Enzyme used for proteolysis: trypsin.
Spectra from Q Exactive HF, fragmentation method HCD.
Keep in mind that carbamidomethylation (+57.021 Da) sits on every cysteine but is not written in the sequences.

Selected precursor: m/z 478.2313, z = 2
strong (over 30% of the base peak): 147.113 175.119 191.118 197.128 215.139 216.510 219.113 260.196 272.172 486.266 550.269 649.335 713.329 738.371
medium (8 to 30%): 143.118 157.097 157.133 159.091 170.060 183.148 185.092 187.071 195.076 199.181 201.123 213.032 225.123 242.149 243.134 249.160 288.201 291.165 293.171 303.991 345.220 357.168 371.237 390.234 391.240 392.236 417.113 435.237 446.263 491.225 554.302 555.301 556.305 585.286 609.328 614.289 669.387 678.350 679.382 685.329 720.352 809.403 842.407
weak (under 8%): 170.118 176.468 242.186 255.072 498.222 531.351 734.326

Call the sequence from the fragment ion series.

A precursor at m/z 478.2313 with charge 2+ means a neutral mass of 954.448 Da.

From a start of water plus a proton (19.018), the y ions read from the C-terminal end:
y1 175.119: +156.101 = R
y2 288.201: +113.082 = L/I
y3 435.237: +147.036 = M(+15.99)
y4 550.269: +115.032 = D
y5 713.329: +163.060 = Y
Between the last y ion and the whole peptide (MH+): 242.13 = tentatively E + L/I, or K + N, order unknown

Together the steps give <gap 242.13>YDM(ox)LR, with each open stretch written as its mass. L = Leu or Ile.

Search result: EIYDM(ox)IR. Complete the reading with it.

Gap 242.13 -> EI (242.127)
The whole peptide comes to 954.448 Da, against 954.448 measured.

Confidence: 0.99
Ions assigned: y(1) (175.119) | a(2) (215.139) | b(2)-H2O (225.123) | b(2) (243.134) | y(2) (288.201) | y(5)^2 (357.168) | y(3)-CH4SO (371.237) | y(3) (435.237) | y(4)-CH4SO (486.266) | y(4) (550.269) | y(5)-CH4SO (649.335) | y(5) (713.329)
Probable co-eluting peptide: FAEYGEIK/2 at m/z 478.74, with y(1) (147.113) | b(2) (219.113) | y(2) (260.196) | y(4) (446.263) | y(5) (609.328) | y(6) (738.371) | y(7) (809.403)